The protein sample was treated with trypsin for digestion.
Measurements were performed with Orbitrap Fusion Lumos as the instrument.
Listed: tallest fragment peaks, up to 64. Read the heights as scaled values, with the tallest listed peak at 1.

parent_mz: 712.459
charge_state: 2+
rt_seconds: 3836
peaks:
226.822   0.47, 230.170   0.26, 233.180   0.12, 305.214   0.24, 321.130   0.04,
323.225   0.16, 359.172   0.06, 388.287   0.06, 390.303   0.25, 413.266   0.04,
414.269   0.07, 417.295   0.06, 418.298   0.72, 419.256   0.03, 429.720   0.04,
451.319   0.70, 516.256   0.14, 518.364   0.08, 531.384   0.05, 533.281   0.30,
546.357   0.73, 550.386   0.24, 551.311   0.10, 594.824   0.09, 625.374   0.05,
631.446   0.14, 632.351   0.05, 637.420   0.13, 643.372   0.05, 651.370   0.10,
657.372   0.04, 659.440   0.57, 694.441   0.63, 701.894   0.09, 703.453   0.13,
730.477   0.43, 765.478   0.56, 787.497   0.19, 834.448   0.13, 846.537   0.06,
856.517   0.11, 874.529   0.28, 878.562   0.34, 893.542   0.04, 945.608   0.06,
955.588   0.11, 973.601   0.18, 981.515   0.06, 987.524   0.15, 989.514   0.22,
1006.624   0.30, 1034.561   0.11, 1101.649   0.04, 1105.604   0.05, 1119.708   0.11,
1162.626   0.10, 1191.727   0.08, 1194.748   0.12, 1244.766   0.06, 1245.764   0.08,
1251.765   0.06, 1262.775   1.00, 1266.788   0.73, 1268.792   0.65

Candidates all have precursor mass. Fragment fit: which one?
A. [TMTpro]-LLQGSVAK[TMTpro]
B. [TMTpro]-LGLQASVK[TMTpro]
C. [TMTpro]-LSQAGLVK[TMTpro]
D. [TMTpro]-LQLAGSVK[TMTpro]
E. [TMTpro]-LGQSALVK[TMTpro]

Final answer: D, [TMTpro]-LQLAGSVK[TMTpro]. For the b and y ions, the match counts are 8 for A, 8 for B, 6 for C, 14 for D and 6 for E.

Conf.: confident, 99%
Fragment assignments: {"cleaved tag": 305.214, "a1": 390.303, "b1": 418.298, "y1": 451.319, "a2": 518.364, "b2": 546.357, "y2": 550.386, "a3": 631.446, "y3": 637.420, "b3": 659.440, "y4": 694.441, "p-H2O++": 703.453, "b4": 730.477, "y5": 765.478, "b5": 787.497, "a6": 846.537, "b6-H2O": 856.517, "b6": 874.529, "y6": 878.562, "a7": 945.608, "b7-H2O": 955.588, "b7": 973.601, "y7": 1006.624}